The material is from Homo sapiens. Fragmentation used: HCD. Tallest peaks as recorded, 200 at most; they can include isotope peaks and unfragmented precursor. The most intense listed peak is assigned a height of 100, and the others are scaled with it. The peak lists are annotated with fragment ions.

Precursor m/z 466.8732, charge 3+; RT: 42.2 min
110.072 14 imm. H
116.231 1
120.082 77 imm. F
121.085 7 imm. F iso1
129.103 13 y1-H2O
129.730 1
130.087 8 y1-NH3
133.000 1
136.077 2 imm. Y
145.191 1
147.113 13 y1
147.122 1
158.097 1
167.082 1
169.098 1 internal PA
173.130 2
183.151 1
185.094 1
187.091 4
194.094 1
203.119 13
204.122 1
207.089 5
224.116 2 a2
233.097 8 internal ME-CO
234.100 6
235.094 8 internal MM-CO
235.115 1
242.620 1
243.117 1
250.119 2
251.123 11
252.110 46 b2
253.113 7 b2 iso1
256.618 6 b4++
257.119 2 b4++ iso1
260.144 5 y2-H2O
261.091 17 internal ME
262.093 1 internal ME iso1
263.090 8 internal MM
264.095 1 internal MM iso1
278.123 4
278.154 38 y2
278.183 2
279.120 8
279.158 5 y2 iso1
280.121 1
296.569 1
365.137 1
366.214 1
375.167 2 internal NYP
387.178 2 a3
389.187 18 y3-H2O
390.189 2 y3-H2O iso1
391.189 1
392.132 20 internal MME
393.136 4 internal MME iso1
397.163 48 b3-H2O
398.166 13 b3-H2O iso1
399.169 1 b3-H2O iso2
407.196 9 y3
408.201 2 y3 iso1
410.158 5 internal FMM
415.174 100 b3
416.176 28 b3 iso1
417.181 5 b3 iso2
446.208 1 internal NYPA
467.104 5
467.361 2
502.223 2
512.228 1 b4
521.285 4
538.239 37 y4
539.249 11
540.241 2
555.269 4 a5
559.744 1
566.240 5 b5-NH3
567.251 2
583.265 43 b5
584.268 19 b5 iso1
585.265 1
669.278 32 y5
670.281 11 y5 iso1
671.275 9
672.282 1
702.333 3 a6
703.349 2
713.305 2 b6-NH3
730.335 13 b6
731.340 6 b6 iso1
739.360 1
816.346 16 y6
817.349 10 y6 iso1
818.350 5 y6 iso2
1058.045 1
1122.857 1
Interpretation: HNYPAFMMEMK, 0.99
Intensity explained: 86%
From protein: Retrotransposon-derived protein PEG10 (PEG10, Q86TG7)
Observed mass: 1397.598 Da